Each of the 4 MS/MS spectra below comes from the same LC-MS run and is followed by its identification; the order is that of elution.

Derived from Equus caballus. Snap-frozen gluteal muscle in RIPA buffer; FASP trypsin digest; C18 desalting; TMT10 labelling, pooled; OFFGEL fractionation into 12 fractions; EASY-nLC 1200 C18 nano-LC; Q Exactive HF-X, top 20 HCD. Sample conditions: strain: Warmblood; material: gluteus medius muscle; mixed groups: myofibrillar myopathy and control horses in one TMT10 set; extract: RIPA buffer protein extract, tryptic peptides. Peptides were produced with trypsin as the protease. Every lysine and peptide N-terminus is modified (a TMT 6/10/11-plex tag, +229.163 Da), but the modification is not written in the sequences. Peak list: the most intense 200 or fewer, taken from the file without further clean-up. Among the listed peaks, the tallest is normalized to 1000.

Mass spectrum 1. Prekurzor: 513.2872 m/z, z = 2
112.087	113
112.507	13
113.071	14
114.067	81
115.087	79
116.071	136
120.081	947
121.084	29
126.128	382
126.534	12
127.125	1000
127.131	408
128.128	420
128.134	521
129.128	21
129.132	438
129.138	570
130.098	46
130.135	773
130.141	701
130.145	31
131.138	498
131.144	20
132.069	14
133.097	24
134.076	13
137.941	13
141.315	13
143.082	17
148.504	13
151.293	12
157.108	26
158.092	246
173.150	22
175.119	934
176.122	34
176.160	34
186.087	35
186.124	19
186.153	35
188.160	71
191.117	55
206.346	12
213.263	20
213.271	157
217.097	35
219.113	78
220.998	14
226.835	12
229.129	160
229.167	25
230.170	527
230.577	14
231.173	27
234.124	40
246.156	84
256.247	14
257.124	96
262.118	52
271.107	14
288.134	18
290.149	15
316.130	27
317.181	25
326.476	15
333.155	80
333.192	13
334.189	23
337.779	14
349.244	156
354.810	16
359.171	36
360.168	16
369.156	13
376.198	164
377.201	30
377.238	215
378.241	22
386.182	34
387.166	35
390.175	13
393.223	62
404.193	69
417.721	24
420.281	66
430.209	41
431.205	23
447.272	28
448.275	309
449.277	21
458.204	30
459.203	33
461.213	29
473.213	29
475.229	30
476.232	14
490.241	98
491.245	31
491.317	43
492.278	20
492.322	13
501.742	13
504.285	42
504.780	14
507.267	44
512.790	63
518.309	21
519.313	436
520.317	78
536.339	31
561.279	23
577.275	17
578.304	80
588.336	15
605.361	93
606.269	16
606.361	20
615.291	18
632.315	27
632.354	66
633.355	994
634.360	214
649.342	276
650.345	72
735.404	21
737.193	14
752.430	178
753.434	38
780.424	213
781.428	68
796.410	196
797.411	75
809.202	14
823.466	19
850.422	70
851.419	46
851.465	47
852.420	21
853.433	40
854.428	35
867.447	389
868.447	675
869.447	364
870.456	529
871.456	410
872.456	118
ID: FAANFAR, 0.99
Error: -5.7 ppm | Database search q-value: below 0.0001 | Residues whose order the peaks leave open: none
Assigned peaks: immonium R-NH3 112.09, internal-AA-CO 115.09, immonium F 120.08, immonium F isotope 121.08, reporter 126.13, reporter 127.13, reporter 127.13, reporter 128.13, reporter 128.13, reporter 129.13, reporter 129.13, reporter 129.14, reporter 130.14, reporter 130.14, reporter 130.15, reporter 131.14, reporter 131.14, internal-AA 143.08, y1-H2O+ 157.11, y1-NH3+ 158.09, y1+ 175.12, y1+ isotope 176.12, internal-AN 186.09, internal-FA-CO 191.12, internal-FA 219.11, y2-NH3+ 229.13, intact tag 230.17, intact tag isotope 231.17, internal-NF-CO 234.12, y2+ 246.16, internal-AAN 257.12, internal-NF 262.12, internal-ANF 333.16, a1+ 349.24, y3-NH3+ 376.20, y3-NH3+ isotope 377.20, b1+ 377.24, b1+ isotope 378.24, y3+ 393.22, internal-AANF 404.19, a2+ 420.28, b2+ 448.28, b2+ isotope 449.28, y4-NH3+ 490.24, y4-NH3+ isotope 491.25, a3+ 491.32, a3+ isotope 492.32, precursor-H2O++ 504.29, precursor-NH3++ 504.78, y4+ 507.27, b3+ 519.31, b3+ isotope 520.32, y5-NH3+ 561.28, y5+ 578.30, a4+ 605.36, a4+ isotope 606.36, y6-NH3+ 632.32, b4+ 633.36, b4+ isotope 634.36, y6+ 649.34, y6+ isotope 650.35, a5+ 752.43, a5+ isotope 753.43, b5+ 780.42, b5+ isotope 781.43, a6+ 823.47, b6+ 851.47

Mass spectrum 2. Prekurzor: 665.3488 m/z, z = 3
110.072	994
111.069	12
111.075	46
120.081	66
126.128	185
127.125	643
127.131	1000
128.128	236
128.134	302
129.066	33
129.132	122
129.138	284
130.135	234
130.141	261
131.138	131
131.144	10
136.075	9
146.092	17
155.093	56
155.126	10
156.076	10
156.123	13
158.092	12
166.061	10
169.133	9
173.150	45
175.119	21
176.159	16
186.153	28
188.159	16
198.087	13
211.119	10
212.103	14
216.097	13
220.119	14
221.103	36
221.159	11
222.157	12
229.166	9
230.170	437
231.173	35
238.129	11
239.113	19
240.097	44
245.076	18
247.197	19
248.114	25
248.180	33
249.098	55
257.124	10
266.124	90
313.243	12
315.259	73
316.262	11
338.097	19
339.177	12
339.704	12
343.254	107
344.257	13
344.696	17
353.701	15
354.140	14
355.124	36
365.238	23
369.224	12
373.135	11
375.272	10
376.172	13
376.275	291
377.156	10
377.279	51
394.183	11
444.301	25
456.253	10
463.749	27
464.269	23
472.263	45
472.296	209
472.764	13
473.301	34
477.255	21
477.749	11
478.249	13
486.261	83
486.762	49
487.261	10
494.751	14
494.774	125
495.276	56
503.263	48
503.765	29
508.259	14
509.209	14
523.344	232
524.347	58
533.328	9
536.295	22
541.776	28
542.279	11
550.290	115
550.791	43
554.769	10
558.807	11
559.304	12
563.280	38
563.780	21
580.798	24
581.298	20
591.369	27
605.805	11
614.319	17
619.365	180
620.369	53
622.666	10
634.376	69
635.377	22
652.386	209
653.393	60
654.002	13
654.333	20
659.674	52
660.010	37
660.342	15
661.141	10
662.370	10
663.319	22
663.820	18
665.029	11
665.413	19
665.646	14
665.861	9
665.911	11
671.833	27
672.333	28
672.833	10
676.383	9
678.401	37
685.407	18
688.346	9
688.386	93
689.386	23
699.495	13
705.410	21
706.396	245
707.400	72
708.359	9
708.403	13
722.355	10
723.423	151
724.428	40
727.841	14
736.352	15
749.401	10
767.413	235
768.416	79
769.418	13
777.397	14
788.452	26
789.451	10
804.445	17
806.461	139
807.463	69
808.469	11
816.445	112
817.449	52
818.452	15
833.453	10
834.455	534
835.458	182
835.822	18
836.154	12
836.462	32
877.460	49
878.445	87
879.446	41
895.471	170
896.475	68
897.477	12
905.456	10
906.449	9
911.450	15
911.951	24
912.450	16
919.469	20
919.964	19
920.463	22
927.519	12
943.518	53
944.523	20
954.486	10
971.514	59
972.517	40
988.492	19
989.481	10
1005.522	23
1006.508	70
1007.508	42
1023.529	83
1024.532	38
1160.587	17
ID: IEFSQHQQDEFK, 0.99
Error: -3.3 ppm | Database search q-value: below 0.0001 | Residues whose order the peaks leave open: none
Assigned peaks: immonium H 110.07, immonium H isotope 111.08, immonium F 120.08, reporter 126.13, reporter 127.13, reporter 127.13, reporter 128.13, reporter 128.13, reporter 129.13, reporter 129.14, reporter 130.14, reporter 130.14, reporter 131.14, reporter 131.14, internal-SQ-H2O 198.09, internal-SQ 216.10, intact tag 230.17, intact tag isotope 231.17, internal-QH-CO 238.13, internal-DE 245.08, internal-QQ 257.12, internal-QH 266.12, a1+ 315.26, a1+ isotope 316.26, b1+ 343.25, b1+ isotope 344.26, internal-QDE-H2O 355.12, internal-QDE 373.14, y1+ 376.28, y1+ isotope 377.28, internal-QHQ 394.18, a2+ 444.30, b2+ 472.30, b2+ isotope 473.30, b6-H2O++ 477.26, b6-NH3++ 477.75, b6++ 486.26, b6++ isotope 486.76, b6++ 2nd isotope 487.26, y6-H2O++ 503.26, y6-H2O++ isotope 503.77, internal-HQQD 509.21, y2+ 523.34, y2+ isotope 524.35, b7-NH3++ 541.78, b7-NH3++ isotope 542.28, b7++ 550.29, b7++ isotope 550.79, y7++ 580.80, y7++ isotope 581.30, a3+ 591.37, b8-NH3++ 605.81, b8++ 614.32, b3+ 619.37, b3+ isotope 620.37, y3-H2O+ 634.38, y3-H2O+ isotope 635.38, y3+ 652.39, y3+ isotope 653.39, precursor-NH3+++ 659.67, precursor-NH3+++ isotope 660.01, precursor-NH3+++ 2nd isotope 660.34, b9-NH3++ 663.32, b9-NH3++ isotope 663.82, b9++ 671.83, b9++ isotope 672.33, b9++ 2nd isotope 672.83, a4+ 678.40, y9++ 688.35, b4-H2O+ 688.39, b4-H2O+ isotope 689.39, b4+ 706.40, b4+ isotope 707.40, b4+ 2nd isotope 708.40, b10-NH3++ 727.84, b10++ 736.35, y4-H2O+ 749.40, y4+ 767.41, y4+ isotope 768.42, y4+ 2nd isotope 769.42, a5+ 806.46, a5+ isotope 807.46, a5+ 2nd isotope 808.47, b5-H2O+ 816.45, b5-H2O+ isotope 817.45, b5-H2O+ 2nd isotope 818.45, b5+ 834.46, b5+ isotope 835.46, b5+ 2nd isotope 836.46, y5-H2O+ 877.46, y5-NH3+ 878.45, y5-NH3+ isotope 879.45, y5+ 895.47, y5+ isotope 896.48, y5+ 2nd isotope 897.48, a6+ 943.52, a6+ isotope 944.52, b6-NH3+ 954.49, b6+ 971.51, b6+ isotope 972.52, y6-H2O+ 1005.52, y6-NH3+ 1006.51, y6-NH3+ isotope 1007.51, y6+ 1023.53, y6+ isotope 1024.53, y7+ 1160.59

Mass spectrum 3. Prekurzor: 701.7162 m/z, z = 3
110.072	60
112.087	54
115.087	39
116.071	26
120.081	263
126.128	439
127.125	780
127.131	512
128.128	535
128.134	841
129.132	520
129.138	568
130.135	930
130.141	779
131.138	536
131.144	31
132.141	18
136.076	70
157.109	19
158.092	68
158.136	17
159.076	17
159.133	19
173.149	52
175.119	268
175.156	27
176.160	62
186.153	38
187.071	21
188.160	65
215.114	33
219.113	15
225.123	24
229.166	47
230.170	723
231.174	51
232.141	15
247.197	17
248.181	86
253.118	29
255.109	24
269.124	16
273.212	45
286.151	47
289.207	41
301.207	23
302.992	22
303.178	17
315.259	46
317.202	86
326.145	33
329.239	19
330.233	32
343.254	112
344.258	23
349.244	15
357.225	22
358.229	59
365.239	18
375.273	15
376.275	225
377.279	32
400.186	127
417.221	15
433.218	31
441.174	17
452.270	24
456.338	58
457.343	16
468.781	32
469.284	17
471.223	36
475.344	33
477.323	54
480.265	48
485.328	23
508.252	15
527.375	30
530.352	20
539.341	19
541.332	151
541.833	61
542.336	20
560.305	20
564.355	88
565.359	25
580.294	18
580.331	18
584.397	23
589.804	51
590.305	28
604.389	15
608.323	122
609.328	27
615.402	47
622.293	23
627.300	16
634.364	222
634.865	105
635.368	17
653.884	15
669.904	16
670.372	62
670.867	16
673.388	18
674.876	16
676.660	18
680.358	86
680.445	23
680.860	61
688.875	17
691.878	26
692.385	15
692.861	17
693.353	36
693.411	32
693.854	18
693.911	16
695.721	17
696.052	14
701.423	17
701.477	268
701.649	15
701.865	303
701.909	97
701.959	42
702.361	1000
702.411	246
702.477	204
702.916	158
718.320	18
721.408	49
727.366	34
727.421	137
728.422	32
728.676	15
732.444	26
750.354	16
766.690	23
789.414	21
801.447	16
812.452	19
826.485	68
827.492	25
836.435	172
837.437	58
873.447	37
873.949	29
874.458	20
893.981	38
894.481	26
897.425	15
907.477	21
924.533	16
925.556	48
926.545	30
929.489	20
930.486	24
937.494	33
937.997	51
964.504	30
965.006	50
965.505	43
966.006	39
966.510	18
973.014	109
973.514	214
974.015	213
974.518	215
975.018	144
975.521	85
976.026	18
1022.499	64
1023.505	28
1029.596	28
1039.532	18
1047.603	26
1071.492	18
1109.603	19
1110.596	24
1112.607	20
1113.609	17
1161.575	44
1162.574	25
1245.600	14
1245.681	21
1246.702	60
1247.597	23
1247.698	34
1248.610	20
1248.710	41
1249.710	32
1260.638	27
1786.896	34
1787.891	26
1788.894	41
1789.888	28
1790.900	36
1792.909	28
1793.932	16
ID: SYQIDADRVVYSTK, 0.99
Error: -6.9 ppm | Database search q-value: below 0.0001 | Residues whose order the peaks leave open: none
Assigned peaks: immonium R-NH3 112.09, reporter 126.13, reporter 127.13, reporter 127.13, reporter 128.13, reporter 128.13, reporter 129.13, reporter 129.14, reporter 130.14, reporter 130.14, reporter 131.14, reporter 131.14, reporter isotope 132.14, immonium Y 136.08, intact tag 230.17, intact tag isotope 231.17, a1+ 289.21, b1+ 317.20, y1+ 376.28, y1+ isotope 377.28, a2+ 452.27, y2+ 477.32, b2+ 480.27, y7++ 541.33, y7++ isotope 541.83, y7++ 2nd isotope 542.34, y3+ 564.36, y3+ isotope 565.36, a3+ 580.33, b8++ 589.80, b8++ isotope 590.31, b3+ 608.32, b3+ isotope 609.33, y9++ 634.36, y9++ isotope 634.87, y9++ 2nd isotope 635.37, b10-NH3++ 680.36, b10-NH3++ isotope 680.86, b10++ 688.88, y10++ 691.88, y10++ isotope 692.39, a4+ 693.41, precursor-H2O+++ 695.72, precursor-H2O+++ isotope 696.05, b4+ 721.41, y4+ 727.42, y4+ isotope 728.42, y12++ 812.45, y5+ 826.49, y5+ isotope 827.49, b5+ 836.44, b5+ isotope 837.44, y13++ 893.98, y13++ isotope 894.48, b6+ 907.48, y6+ 925.56, b7+ 1022.50, b7+ isotope 1023.51, b8-NH3+ 1161.58, b8-NH3+ isotope 1162.57, b9-NH3+ 1260.64

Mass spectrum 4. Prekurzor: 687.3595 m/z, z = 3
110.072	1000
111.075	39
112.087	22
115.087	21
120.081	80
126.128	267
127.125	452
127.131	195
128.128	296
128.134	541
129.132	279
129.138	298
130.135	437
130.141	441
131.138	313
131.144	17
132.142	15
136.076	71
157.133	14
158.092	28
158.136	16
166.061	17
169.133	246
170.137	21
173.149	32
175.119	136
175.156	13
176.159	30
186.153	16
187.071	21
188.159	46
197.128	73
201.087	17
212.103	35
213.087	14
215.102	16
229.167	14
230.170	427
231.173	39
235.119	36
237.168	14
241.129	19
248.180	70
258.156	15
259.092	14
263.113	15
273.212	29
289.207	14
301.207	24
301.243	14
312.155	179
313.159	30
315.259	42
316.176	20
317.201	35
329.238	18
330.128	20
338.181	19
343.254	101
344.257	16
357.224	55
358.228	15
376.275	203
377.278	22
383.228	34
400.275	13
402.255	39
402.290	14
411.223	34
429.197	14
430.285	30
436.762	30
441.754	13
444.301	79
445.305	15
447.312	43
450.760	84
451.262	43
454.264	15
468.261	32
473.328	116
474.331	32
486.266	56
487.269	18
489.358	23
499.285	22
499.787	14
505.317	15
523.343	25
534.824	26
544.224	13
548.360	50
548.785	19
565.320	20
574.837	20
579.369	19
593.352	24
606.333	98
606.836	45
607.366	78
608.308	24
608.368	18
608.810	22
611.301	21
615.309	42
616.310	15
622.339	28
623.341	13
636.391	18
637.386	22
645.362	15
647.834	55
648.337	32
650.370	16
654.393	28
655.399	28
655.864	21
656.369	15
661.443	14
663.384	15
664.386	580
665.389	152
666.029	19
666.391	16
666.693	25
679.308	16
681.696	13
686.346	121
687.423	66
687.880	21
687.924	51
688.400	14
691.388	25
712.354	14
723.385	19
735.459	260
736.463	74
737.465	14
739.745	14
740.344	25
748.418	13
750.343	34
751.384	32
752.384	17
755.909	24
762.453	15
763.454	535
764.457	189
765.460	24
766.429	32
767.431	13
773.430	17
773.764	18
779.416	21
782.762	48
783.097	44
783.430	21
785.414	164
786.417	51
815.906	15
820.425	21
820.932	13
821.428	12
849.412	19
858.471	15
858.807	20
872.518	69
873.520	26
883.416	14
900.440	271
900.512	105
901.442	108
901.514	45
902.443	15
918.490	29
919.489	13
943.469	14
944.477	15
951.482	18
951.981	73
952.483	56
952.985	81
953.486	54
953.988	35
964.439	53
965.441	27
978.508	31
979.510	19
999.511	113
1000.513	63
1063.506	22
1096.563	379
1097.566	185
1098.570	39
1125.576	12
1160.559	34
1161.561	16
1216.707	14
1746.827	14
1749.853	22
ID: LTYGVHPVDVAEEVM(+15.99)R, 0.99
Error: -2.2 ppm | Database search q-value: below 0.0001 | Residues whose order the peaks leave open: V14-M15
Assigned peaks: immonium H 110.07, immonium H isotope 111.08, immonium R-NH3 112.09, reporter 126.13, reporter 127.13, reporter 127.13, reporter 128.13, reporter 128.13, reporter 129.13, reporter 129.14, reporter 130.14, reporter 130.14, reporter 131.14, reporter 131.14, reporter isotope 132.14, immonium Y 136.08, y1-NH3+ 158.09, internal-PV-CO 169.13, internal-PV-CO isotope 170.14, y1+ 175.12, internal-PV 197.13, internal-AE 201.09, internal-VD 215.10, intact tag 230.17, intact tag isotope 231.17, internal-HP 235.12, y2-CH4SO+ 258.16, internal-EE 259.09, internal-PVD 312.16, internal-PVD isotope 313.16, a1+ 315.26, internal-AEE 330.13, b1+ 343.25, b1+ isotope 344.26, y3-CH4SO+ 357.22, y3-CH4SO+ isotope 358.23, internal-PVDV 411.22, internal-VAEE 429.20, b6-H2O++ 441.75, b2+ 444.30, b2+ isotope 445.31, b6++ 450.76, b6++ isotope 451.26, y4-CH4SO+ 486.27, y4-CH4SO+ isotope 487.27, b7++ 499.29, b7++ isotope 499.79, a3+ 579.37, b9++ 606.33, b9++ isotope 606.84, b3+ 607.37, b3+ isotope 608.37, internal-PVDVAE 611.30, y5-CH4SO+ 615.31, y5-CH4SO+ isotope 616.31, a4+ 636.39, b10++ 655.86, b10++ isotope 656.37, b4+ 664.39, b4+ isotope 665.39, precursor-CH4SO+++ 666.03, b4+ 2nd isotope 666.39, y5+ 679.31, y6-CH4SO+ 686.35, b11++ 691.39, a5+ 735.46, a5+ isotope 736.46, a5+ 2nd isotope 737.47, y6+ 750.34, b12++ 755.91, b5+ 763.45, b5+ isotope 764.46, b5+ 2nd isotope 765.46, y7-CH4SO+ 785.41, y7-CH4SO+ isotope 786.42, b13++ 820.43, b13++ isotope 820.93, b13++ 2nd isotope 821.43, y7+ 849.41, a6+ 872.52, a6+ isotope 873.52, y8-CH4SO+ 900.44, b6+ 900.51, y8-CH4SO+ isotope 901.44, b6+ isotope 901.51, y8-CH4SO+ 2nd isotope 902.44, y8+ 964.44, y8+ isotope 965.44, y9-CH4SO+ 999.51, y9-CH4SO+ isotope 1000.51, y9+ 1063.51, y10-CH4SO+ 1096.56, y10-CH4SO+ isotope 1097.57, y10-CH4SO+ 2nd isotope 1098.57, y10+ 1160.56, y10+ isotope 1161.56